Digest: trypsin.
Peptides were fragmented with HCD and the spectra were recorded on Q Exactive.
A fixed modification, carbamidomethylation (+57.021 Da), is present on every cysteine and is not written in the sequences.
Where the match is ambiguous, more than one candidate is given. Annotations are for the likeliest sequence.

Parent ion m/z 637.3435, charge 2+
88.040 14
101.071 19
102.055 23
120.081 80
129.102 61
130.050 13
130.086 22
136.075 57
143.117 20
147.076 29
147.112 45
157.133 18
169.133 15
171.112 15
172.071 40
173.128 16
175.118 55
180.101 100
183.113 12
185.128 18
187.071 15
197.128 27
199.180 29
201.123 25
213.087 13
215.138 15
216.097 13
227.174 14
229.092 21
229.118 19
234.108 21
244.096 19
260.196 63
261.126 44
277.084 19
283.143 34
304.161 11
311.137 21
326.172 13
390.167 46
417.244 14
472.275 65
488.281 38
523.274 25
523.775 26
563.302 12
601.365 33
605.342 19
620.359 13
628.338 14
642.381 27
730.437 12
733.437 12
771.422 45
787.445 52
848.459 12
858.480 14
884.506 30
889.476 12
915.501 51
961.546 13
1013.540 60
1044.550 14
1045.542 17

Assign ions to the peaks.
y1 +K 147.112; y2 +L 260.196; y4 +PD 472.275; y6 +GL 642.381; y7 +E 771.422; y8 +I 884.506; y9 +E 1013.540; b2 +IM[+15.9949] 261.126; b3 +E 390.167; y1-H2O 129.102; y1-NH3 130.086; b2-CH4SO 197.128; b3-CH4SO 326.172; p-CH4SO(2+) 605.342; immonium D 88.040; immonium E 102.055

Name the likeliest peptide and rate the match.
IM[+15.9949]EIEGLPDLK, fairly confident

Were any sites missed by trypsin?
No missed sites.